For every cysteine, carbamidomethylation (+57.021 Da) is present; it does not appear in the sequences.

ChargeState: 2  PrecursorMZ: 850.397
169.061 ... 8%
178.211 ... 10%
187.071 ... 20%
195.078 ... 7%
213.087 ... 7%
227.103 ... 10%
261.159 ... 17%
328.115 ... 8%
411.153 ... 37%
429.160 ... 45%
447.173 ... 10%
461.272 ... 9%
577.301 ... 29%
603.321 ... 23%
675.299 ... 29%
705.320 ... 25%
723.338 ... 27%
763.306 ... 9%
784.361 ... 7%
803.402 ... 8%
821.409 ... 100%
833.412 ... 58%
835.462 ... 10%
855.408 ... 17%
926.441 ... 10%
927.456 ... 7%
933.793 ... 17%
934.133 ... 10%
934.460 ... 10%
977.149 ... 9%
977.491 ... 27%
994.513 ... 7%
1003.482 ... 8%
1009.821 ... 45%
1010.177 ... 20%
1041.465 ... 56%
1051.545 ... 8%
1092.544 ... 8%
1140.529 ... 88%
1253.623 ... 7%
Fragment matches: 213.087 b2-H2O, 261.159 y2, 328.115 b3-H2O, 429.160 b4-H2O, 447.173 b4, 461.272 y4, 784.361 y6, 855.408 y7, 926.441 y8, 1041.465 y9, 1140.529 y10, 1253.623 y11
Putative peptide: ETDTIVDAACYTVNK, very high
Molecular formula: C71H114N18O28S
Theoretical neutral mass: 1698.7771 Da
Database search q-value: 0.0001
Source protein: Uncharacterized protein LOC113497858 (LOC113497858, A0A7E5VZ84)
Precursor neutral mass: 1698.779 Da
Residues whose order the peaks leave open: E1-T4, C10-Y11, T12-V13, N14-K15

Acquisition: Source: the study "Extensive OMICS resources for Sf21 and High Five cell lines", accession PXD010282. Species in the dataset: Spodoptera frugiperda and Trichoplusia ni. Recorded for this sample: strain: High Five; material: cells; extract: tryptic peptides, high pH reversed-phase prefractionated; method: MaxQuant Andromeda peak list, HCD FTMS. Digestion of the proteins employed trypsin. The software merged each recognised isotope cluster into one peak at charge 1.